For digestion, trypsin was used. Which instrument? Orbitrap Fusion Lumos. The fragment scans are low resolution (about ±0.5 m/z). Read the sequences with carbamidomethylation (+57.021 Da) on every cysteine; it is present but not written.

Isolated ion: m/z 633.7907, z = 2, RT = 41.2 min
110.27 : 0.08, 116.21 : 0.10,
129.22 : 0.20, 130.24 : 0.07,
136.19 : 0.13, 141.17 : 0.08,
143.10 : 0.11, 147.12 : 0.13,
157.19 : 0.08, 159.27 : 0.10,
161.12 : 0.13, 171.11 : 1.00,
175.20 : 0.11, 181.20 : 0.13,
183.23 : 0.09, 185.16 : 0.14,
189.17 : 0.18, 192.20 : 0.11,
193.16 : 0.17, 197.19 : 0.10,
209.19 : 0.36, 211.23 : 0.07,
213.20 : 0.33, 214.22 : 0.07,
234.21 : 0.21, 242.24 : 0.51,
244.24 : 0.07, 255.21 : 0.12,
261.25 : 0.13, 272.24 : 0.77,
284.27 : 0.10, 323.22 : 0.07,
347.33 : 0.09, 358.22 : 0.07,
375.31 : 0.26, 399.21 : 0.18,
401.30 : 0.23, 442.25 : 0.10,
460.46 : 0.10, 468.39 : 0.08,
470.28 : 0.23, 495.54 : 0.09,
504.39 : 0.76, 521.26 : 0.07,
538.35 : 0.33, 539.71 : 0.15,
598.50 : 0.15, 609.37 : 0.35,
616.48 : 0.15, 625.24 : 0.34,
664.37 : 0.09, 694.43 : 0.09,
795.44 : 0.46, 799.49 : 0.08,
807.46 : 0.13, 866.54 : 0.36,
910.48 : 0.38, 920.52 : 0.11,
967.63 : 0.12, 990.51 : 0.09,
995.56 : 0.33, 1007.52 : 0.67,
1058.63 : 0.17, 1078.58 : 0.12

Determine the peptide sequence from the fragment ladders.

Precursor m/z = 633.7907, charge = 2+, neutral mass = 1265.567 Da.

y series (read from the C-terminus; start 19.018, water plus a proton):
y1 147.12: +128.10 = K/Q
y2 261.25: +114.13 = N
y3 375.31: +114.06 = N
y4 538.35: +163.04 = Y
y5 609.37: +71.02 = A
y6 795.44: +186.07 = W
y7 910.48: +115.04 = D
y8 1007.52: +97.04 = P
y9 1078.58: +71.06 = A
Beyond the last y ion, up to the whole peptide (MH+): 187.99 = a gap, perhaps G + M, or S + T

Sequence with mass gaps: [gap 187.99]APDWAYNN(K/Q).

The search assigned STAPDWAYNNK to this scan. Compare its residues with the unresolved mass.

ST accounts for the 187.99 gap (calc. 188.080).
Calculated mass 1265.568 Da; observed 1265.567 Da.

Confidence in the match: 99%
Marked peaks: 147.12: y1, 261.25: y2, 375.31: y3, 538.35: y4, 609.37: y5, 795.44: y6, 910.48: y7, 1007.52: y8, 504.39: y8++, 1078.58: y9, 189.17: b2, 129.22: y1-H2O, 244.24: y2-NH3, 358.22: y3-NH3, 521.26: y4-NH3, 990.51: y8-NH3, 171.11: b2-H2O, 242.24: b3-H2O, 161.12: a2, 625.24: precursor-H2O++, 136.19: immonium Y, 159.27: immonium W